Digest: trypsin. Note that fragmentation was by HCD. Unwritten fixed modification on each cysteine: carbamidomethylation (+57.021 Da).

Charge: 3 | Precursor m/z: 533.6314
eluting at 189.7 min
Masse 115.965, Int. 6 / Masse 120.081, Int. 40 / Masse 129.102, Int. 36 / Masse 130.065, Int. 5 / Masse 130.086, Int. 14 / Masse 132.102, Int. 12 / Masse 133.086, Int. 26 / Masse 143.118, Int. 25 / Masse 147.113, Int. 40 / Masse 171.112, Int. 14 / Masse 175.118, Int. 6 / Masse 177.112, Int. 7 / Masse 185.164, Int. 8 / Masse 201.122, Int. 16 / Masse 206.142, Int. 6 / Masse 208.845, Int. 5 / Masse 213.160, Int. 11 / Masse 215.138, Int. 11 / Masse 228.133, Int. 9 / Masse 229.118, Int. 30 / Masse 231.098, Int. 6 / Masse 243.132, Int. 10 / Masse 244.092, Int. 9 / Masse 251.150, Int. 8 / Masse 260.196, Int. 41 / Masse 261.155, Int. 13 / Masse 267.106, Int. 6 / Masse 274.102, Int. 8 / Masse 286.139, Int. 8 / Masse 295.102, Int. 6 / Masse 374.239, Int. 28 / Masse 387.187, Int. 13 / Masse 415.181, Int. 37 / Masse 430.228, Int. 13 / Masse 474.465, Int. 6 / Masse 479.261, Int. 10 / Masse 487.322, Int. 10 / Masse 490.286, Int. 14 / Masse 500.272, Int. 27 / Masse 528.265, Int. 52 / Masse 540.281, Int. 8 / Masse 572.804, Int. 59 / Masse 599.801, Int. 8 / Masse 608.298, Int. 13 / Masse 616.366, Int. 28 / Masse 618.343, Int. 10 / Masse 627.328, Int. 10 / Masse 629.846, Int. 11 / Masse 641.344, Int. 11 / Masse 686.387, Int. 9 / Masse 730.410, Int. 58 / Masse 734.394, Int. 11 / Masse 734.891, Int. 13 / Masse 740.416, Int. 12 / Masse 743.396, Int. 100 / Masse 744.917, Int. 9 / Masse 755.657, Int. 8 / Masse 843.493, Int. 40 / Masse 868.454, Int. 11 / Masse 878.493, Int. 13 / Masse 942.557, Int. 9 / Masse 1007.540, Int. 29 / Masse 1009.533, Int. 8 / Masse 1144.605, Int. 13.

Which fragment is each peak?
{"147.11": "y1 +K", "260.20": "y2 +I", "490.29": "y4 +TE", "618.34": "y5 +Q", "878.49": "y7 +FL", "1007.54": "y8 +E", "1144.61": "y9 +H", "572.80": "y9²⁺", "743.40": "y12²⁺ +N[Deamidated]LL", "229.12": "b2 +LN[Deamidated]", "868.45": "b7", "129.10": "y1-H2O", "130.09": "y1-NH3", "734.39": "y12-H2O²⁺", "734.89": "y12-NH3²⁺", "201.12": "a2", "479.26": "int N[Deamidated]LLH", "120.08": "Imm-F"}

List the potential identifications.
1. LN[Deamidated]LLHEFLQTEIK, 0.99